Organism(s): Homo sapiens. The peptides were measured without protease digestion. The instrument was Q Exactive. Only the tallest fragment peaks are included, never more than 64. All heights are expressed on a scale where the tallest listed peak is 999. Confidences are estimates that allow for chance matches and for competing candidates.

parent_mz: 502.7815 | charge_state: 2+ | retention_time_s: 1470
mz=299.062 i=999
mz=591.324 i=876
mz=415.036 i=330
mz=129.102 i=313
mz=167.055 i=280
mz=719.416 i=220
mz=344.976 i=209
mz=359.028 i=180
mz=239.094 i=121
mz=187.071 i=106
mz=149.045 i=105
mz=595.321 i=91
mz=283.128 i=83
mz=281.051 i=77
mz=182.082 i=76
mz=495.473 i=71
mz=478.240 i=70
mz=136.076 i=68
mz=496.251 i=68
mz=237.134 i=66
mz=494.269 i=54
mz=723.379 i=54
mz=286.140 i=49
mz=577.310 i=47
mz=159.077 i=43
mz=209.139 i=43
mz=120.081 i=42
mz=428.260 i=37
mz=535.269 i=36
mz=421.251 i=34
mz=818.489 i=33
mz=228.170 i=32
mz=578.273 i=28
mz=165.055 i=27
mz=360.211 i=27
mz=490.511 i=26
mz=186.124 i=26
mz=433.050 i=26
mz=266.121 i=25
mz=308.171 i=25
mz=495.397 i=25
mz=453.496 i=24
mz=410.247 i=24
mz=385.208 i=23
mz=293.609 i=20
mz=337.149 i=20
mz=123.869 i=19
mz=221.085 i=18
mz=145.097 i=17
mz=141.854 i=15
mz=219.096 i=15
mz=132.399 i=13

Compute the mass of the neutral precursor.
Computed: 1003.548 Da. Method: (m/z − 1.00728) × 2.

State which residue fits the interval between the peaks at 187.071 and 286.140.
The gap amounts to 99.069; the matching residue is valine (V) at residue mass 99.068.

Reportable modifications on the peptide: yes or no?
Nope.

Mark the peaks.
immonium Y = 136.076 | a2 = 159.077 | y1 = 182.082 | b2 = 187.071 | b3 = 286.140 | y6^2+ = 360.211 | PGVR internal = 410.247 | y4 = 494.269 | y5 = 591.324 | y6 = 719.416 | y7 = 818.489

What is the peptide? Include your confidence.
DAVKPGVRY, 99%
Probable second peptide in the scan: HVASTVQTY/2 at m/z 503.26, with b2 = 237.134 | y2 = 283.128 | b3 = 308.171 | b5 = 496.251 | b6 = 595.321 | b7 = 723.379